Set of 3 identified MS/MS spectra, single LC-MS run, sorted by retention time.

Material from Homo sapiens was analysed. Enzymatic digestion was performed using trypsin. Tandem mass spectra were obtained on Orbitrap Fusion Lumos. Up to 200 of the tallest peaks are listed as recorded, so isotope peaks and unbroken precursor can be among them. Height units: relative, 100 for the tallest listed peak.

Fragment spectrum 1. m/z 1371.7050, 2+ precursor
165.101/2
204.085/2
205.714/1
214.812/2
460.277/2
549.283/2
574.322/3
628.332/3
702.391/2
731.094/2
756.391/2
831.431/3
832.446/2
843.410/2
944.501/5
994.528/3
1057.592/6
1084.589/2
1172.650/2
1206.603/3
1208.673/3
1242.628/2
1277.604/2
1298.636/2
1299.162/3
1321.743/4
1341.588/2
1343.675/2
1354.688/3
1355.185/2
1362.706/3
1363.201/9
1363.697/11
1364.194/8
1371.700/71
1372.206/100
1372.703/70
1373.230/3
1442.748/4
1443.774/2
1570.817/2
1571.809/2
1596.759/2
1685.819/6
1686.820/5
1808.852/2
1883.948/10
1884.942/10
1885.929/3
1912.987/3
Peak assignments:
* 460.277 = y4
* 574.322 = y5
* 702.391 = y6
* 831.431 = y7
* 944.501 = y8
* 1057.592 = y9
* 756.391 = b6
* 1084.589 = b9
* 1343.675 = b11
* 1442.748 = b12
* 1570.817 = b13
* 1685.819 = b14
* 843.410 = b14(2+)
* 1206.603 = b20(2+)
* 1298.636 = b22(2+)
* 1362.706 = precursor-H2O(2+)
* 1363.201 = precursor-NH3(2+)
* 1363.697 = precursor-NH3(2+) isotope
* 1364.194 = precursor-NH3(2+) 2nd isotope
* 1571.809 = b13 isotope
* 1686.820 = b14 isotope
Ranked matches:
- RVNKEESLQMQVQDILEQNEALK	99%
Measured neutral mass: 2741.395 Da

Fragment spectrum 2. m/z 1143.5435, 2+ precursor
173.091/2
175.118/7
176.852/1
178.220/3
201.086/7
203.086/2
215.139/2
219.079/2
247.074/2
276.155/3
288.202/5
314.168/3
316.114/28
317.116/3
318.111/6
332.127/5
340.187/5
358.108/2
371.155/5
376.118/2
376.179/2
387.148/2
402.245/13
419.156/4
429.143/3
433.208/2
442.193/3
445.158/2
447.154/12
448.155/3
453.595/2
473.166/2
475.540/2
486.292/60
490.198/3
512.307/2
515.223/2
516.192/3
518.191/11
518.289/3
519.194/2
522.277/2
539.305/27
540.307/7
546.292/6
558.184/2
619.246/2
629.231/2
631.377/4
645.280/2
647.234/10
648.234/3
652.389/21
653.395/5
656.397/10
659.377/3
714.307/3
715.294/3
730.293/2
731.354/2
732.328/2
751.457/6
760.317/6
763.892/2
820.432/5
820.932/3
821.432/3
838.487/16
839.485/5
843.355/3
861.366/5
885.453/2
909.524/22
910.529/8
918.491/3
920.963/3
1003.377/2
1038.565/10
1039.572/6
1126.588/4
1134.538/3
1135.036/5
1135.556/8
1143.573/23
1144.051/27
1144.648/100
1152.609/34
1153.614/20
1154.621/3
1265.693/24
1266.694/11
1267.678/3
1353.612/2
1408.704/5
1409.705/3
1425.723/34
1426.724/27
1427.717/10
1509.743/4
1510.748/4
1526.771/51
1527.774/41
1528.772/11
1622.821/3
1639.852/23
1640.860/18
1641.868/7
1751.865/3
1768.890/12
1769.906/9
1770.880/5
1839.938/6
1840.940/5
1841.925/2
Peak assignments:
* 175.118 = y1
* 288.202 = y2
* 402.245 = y3
* 539.305 = y4
* 652.389 = y5
* 751.457 = y6
* 838.487 = y7
* 909.524 = y8
* 1038.565 = y9
* 1152.609 = y10
* 1265.693 = y11
* 1425.723 = y12
* 1526.771 = y13
* 763.892 = y13(2+)
* 1639.852 = y14
* 820.432 = y14(2+)
* 1768.890 = y15
* 1839.938 = y16
* 201.086 = b2
* 316.114 = b3
* 447.154 = b4
* 518.191 = b5
* 647.234 = b6
* 760.317 = b7
* 861.366 = b8
* 522.277 = y4-NH3
* 1408.704 = y12-NH3
* 1509.743 = y13-NH3
* 1622.821 = y14-NH3
* 1751.865 = y15-NH3
* 429.143 = b4-H2O
* 843.355 = b8-H2O
* 1003.377 = b9-H2O
* 173.091 = a2
* 419.156 = a4
* 490.198 = a5
* 1134.538 = precursor-H2O(2+)
* 1135.036 = precursor-NH3(2+)
* 203.086 = internal MA
* 215.139 = internal LT
* 219.079 = internal DM-CO
* 247.074 = internal DM
* 314.168 = internal AEL
* 318.111 = internal DMA
* 332.127 = internal MAE
* 358.108 = internal EDM-H2O
* 376.118 = internal EDM
* 317.116 = b3 isotope
* 448.155 = b4 isotope
* 519.194 = b5 isotope
* 540.307 = y4 isotope
* 648.234 = b6 isotope
* 653.395 = y5 isotope
* 820.932 = y14(2+) isotope
* 821.432 = y14(2+) 2nd isotope
* 839.485 = y7 isotope
* 910.529 = y8 isotope
* 1039.572 = y9 isotope
* 1153.614 = y10 isotope
* 1154.621 = y10 2nd isotope
* 1266.694 = y11 isotope
* 1409.705 = y12-NH3 isotope
* 1426.724 = y12 isotope
* 1427.717 = y12 2nd isotope
* 1510.748 = y13-NH3 isotope
* 1527.774 = y13 isotope
* 1528.772 = y13 2nd isotope
* 1640.860 = y14 isotope
* 1641.868 = y14 2nd isotope
* 1769.906 = y15 isotope
* 1840.940 = y16 isotope
Ranked matches:
- AEDMAELTC[Carbamidomethyl]LNEASVLHNLR	99%
Measured neutral mass: 2285.072 Da

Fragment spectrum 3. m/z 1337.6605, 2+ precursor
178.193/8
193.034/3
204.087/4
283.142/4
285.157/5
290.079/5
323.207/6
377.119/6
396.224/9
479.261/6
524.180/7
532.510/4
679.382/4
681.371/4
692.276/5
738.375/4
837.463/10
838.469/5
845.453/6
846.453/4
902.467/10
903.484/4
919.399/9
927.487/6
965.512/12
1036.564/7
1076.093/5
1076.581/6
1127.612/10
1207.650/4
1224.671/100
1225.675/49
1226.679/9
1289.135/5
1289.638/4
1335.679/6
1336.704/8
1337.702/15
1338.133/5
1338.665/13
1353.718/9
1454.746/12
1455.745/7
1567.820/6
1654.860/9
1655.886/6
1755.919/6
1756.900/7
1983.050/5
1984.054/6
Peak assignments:
* 845.453 = y9
* 902.467 = y10
* 1127.612 = y12
* 1224.671 = y13
* 1353.718 = y14
* 1454.746 = y15
* 1567.820 = y16
* 1654.860 = y17
* 1755.919 = y18
* 1983.050 = y21
* 1076.093 = y23(2+)
* 524.180 = b4
* 692.276 = b6
* 919.399 = b9
* 1207.650 = y13-NH3
* 1335.679 = y14-H2O
* 285.157 = internal GVQ
* 290.079 = internal C[Carbamidomethyl]E
* 323.207 = internal PPK
* 396.224 = internal PAGGL
* 846.453 = y9 isotope
* 1225.675 = y13 isotope
* 1226.679 = y13 2nd isotope
* 1455.745 = y15 isotope
* 1984.054 = y21 isotope
Ranked matches:
- FSC[Carbamidomethyl]EPAGGLTSLTEPPKGPGFGVQAGL	90%
Measured neutral mass: 2673.306 Da